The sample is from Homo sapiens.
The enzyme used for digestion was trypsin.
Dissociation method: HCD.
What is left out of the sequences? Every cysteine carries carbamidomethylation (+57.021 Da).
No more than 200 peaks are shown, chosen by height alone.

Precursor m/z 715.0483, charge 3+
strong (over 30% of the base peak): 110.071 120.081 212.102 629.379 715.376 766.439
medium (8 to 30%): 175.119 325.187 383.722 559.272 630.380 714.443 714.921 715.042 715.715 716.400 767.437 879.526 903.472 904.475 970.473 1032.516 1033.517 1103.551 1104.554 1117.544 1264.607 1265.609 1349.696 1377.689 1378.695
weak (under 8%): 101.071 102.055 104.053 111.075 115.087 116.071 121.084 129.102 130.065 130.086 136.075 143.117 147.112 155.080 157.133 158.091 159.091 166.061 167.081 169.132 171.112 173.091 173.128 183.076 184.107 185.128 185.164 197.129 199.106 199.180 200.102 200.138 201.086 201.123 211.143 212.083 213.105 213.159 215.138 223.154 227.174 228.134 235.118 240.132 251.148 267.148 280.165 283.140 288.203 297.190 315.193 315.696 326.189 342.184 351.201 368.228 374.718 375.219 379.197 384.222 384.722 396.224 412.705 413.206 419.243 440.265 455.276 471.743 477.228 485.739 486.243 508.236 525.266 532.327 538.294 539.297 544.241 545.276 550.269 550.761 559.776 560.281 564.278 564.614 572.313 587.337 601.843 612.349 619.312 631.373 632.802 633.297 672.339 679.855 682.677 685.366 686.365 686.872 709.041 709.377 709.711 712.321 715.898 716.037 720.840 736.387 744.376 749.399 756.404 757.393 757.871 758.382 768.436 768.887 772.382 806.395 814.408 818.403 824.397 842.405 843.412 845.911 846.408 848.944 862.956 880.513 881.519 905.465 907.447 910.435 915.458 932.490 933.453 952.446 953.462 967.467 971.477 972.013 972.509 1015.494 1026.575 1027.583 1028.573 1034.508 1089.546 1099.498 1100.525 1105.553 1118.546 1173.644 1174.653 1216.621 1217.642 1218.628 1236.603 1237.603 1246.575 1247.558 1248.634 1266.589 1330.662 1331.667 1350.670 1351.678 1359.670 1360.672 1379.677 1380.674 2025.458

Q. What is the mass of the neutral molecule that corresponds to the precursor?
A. Result 2142.123 Da; calc: (m/z − 1.00728) × 3.

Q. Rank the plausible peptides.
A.
1. EALDRWAQFFIHPLMIR [0.99]

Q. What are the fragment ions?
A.
175.119	y(1)
288.203	y(2)
419.243	y(3)
532.327	y(4)
629.379	y(5)
315.193	y(5)^2
766.439	y(6)
383.722	y(6)^2
879.526	y(7)
440.265	y(7)^2
1026.575	y(8)
1173.644	y(9)
587.337	y(9)^2
972.013	y(15)^2
201.086	b(2)
842.405	b(7)
970.473	b(8)
485.739	b(8)^2
1117.544	b(9)
559.272	b(9)^2
1264.607	b(10)
632.802	b(10)^2
1377.689	b(11)
757.871	b(12)^2
806.395	b(13)^2
862.956	b(14)^2
158.091	y(1)-NH3
612.349	y(5)-NH3
749.399	y(6)-NH3
183.076	b(2)-H2O
824.397	b(7)-H2O
412.705	b(7)-H2O^2
952.446	b(8)-H2O
953.462	b(8)-NH3
477.228	b(8)-NH3^2
1100.525	b(9)-NH3
550.269	b(9)-H2O^2
550.761	b(9)-NH3^2
1246.575	b(10)-H2O
1247.558	b(10)-NH3
1359.670	b(11)-H2O
102.055	a(1)
173.091	a(2)
1089.546	a(9)
1236.603	a(10)
1349.696	a(11)
709.041	prec-H2O^3
715.042	prec^3
157.133	internal AL-CO
185.128	internal AL
200.102	internal AQ
211.143	internal PL
223.154	internal IH-CO
235.118	internal HP
251.148	internal IH
342.184	internal PLM
101.071	Imm-Q
104.053	Imm-M
110.071	Imm-H
120.081	Imm-F
159.091	Imm-W
111.075	Imm-H M+1
121.084	Imm-F M+1
315.696	y(5)^2 M+1
384.222	y(6)^2 M+1
384.722	y(6)^2 M+2
486.243	b(8)^2 M+1
559.776	b(9)^2 M+1
560.281	b(9)^2 M+2
630.380	y(5) M+1
633.297	b(10)^2 M+1
709.377	prec-H2O^3 M+1
709.711	prec-H2O^3 M+2
715.376	prec^3 M+1
715.715	prec^3 M+2
767.437	y(6) M+1
768.436	y(6) M+2
843.412	b(7) M+1
971.477	b(8) M+1
972.509	y(15)^2 M+1
1027.583	y(8) M+1
1118.546	b(9) M+1
1174.653	y(9) M+1
1237.603	a(10) M+1
1265.609	b(10) M+1
1360.672	b(11)-H2O M+1
1378.695	b(11) M+1

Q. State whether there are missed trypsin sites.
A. Cleavage did not occur after R5; the total is 1.

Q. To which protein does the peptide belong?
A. Nardilysin (NRDC, O43847), residues 285 to 301.

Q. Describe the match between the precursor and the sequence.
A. Theoretical m/z = 715.0472, thus error = +1.6 ppm.

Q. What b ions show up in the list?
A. b2, b7, b8, b9, b10, b11, b12, b13 and b14.